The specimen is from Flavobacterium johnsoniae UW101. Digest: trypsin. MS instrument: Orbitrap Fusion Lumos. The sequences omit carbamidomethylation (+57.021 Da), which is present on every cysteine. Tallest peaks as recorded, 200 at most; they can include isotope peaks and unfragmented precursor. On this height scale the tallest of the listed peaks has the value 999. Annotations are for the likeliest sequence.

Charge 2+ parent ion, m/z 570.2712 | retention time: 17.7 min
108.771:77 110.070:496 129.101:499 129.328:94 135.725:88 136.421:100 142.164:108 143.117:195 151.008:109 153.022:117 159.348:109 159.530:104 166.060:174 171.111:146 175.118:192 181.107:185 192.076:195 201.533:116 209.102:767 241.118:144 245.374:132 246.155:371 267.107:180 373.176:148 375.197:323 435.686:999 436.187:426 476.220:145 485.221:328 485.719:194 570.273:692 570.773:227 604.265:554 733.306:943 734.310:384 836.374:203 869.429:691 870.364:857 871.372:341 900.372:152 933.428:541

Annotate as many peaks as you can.
175.12 y1 +R, 246.16 y2 +A, 375.20 y3 +E, 604.27 y5 +ND, 733.31 y6 +E, 870.36 y7 +H, 435.69 y7^2, 485.22 y8^2 +V, 171.11 b2 +GL, 143.12 a2, 570.27 prec^2, 267.11 internal HE, 110.07 H immonium, 436.19 y7^2 isotope, 485.72 y8^2 isotope, 570.77 prec^2 isotope, 734.31 y6 isotope, 871.37 y7 isotope

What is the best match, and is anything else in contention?
GLVHENDEAR
Match probability: 99%

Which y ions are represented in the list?
y1, y2, y3, y5, y6, y7 and y8.

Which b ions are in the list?
b2.

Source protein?
alpha-L-fucosidase (Fjoh_2028, A5FIA7), residues 336 to 345.

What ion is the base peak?
The identity of the m/z 435.686 peak is y7^2: the last 7 residues (HENDEAR), charge 2+.